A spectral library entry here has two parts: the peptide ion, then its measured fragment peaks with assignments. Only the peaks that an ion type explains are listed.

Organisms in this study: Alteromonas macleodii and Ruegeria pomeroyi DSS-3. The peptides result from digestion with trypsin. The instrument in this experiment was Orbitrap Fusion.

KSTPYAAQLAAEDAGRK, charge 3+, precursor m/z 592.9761
m/z:332.160 relInt:248 ann:internal PYA
m/z:360.189 relInt:185 ann:b(7)++
m/z:360.235 relInt:292 ann:y(3)
m/z:431.273 relInt:655 ann:y(4)
m/z:546.300 relInt:491 ann:y(5)
m/z:648.334 relInt:466 ann:b(6)
m/z:675.341 relInt:489 ann:y(6)
m/z:719.371 relInt:311 ann:b(7)
m/z:746.379 relInt:999 ann:y(7)
m/z:817.415 relInt:936 ann:y(8)
m/z:847.430 relInt:647 ann:b(8)
m/z:930.499 relInt:363 ann:y(9)
Est. probability: 90%

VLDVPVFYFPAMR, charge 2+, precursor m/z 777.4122
m/z:169.133 relInt:167 ann:internal VP-CO
m/z:175.119 relInt:142 ann:y(1)
m/z:185.165 relInt:231 ann:a(2)
m/z:197.128 relInt:154 ann:internal VP
m/z:213.160 relInt:208 ann:b(2)
m/z:328.186 relInt:678 ann:b(3)
m/z:344.197 relInt:65 ann:internal PVF
m/z:457.223 relInt:67 ann:y(4)-NH3
m/z:474.249 relInt:119 ann:y(4)
m/z:507.261 relInt:61 ann:internal PVFY
m/z:621.317 relInt:96 ann:y(5)
m/z:784.381 relInt:118 ann:y(6)
m/z:931.448 relInt:216 ann:y(7)
m/z:1030.519 relInt:74 ann:y(8)
m/z:1127.570 relInt:999 ann:y(9)
m/z:1341.671 relInt:91 ann:y(11)
Est. probability: 99%

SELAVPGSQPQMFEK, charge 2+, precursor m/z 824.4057
m/z:185.128 relInt:82 ann:internal LA
m/z:189.087 relInt:66 ann:a(2)
m/z:217.082 relInt:359 ann:b(2)
m/z:226.118 relInt:58 ann:internal QP
m/z:258.145 relInt:31 ann:y(2)-H2O
m/z:284.196 relInt:29 ann:internal LAV
m/z:312.155 relInt:68 ann:b(3)-H2O
m/z:330.165 relInt:635 ann:b(3)
m/z:357.157 relInt:43 ann:internal PQM
m/z:370.172 relInt:93 ann:internal PGSQ
m/z:373.208 relInt:66 ann:a(4)
m/z:383.192 relInt:111 ann:b(4)-H2O
m/z:401.202 relInt:496 ann:b(4)
m/z:423.222 relInt:33 ann:y(3)
m/z:472.277 relInt:47 ann:a(5)
m/z:482.262 relInt:48 ann:b(5)-H2O
m/z:500.271 relInt:61 ann:b(5)
m/z:554.264 relInt:42 ann:y(4)
m/z:574.773 relInt:119 ann:y(10)++
m/z:595.283 relInt:37 ann:internal PGSQPQ
m/z:633.269 relInt:41 ann:internal PQMFE
m/z:779.374 relInt:340 ann:y(6)
m/z:994.465 relInt:38 ann:y(8)
m/z:1051.486 relInt:65 ann:y(9)
m/z:1130.528 relInt:46 ann:y(10)-H2O
m/z:1148.540 relInt:999 ann:y(10)
m/z:1247.608 relInt:49 ann:y(11)
Est. probability: 99%

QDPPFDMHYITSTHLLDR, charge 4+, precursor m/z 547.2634
m/z:175.119 relInt:999 ann:y(1)
m/z:226.082 relInt:330 ann:b(2)-H2O
m/z:227.066 relInt:267 ann:b(2)-NH3
m/z:244.093 relInt:272 ann:b(2)
m/z:269.106 relInt:172 ann:internal MH
m/z:327.190 relInt:339 ann:y(5)++
m/z:360.154 relInt:298 ann:internal PFD
m/z:403.230 relInt:544 ann:y(3)
m/z:457.207 relInt:450 ann:internal DPPF
m/z:471.754 relInt:188 ann:y(8)++
m/z:516.315 relInt:690 ann:y(4)
m/z:615.969 relInt:219 ann:y(15)+++
m/z:653.377 relInt:297 ann:y(5)
m/z:725.304 relInt:321 ann:internal PPFDMH
m/z:841.454 relInt:314 ann:y(7)
m/z:942.501 relInt:694 ann:y(8)
m/z:1055.582 relInt:308 ann:y(9)
m/z:1218.646 relInt:245 ann:y(10)
Est. probability: 99%

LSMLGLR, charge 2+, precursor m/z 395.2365
m/z:158.092 relInt:110 ann:y(1)-NH3
m/z:171.113 relInt:68 ann:internal LG
m/z:173.128 relInt:310 ann:a(2)
m/z:175.119 relInt:396 ann:y(1)
m/z:183.113 relInt:86 ann:b(2)-H2O
m/z:191.085 relInt:64 ann:internal SM-CO
m/z:201.123 relInt:327 ann:b(2)
m/z:217.136 relInt:153 ann:internal ML-CO
m/z:219.080 relInt:65 ann:internal SM
m/z:245.129 relInt:112 ann:internal ML
m/z:271.176 relInt:78 ann:y(2)-NH3
m/z:302.152 relInt:57 ann:internal MLG
m/z:314.152 relInt:88 ann:b(3)-H2O
m/z:328.197 relInt:168 ann:y(3)-NH3
m/z:345.224 relInt:438 ann:y(3)
m/z:441.282 relInt:80 ann:y(4)-NH3
m/z:458.308 relInt:551 ann:y(4)
m/z:589.349 relInt:725 ann:y(5)
m/z:658.370 relInt:84 ann:y(6)-H2O
m/z:676.380 relInt:999 ann:y(6)
Est. probability: 99%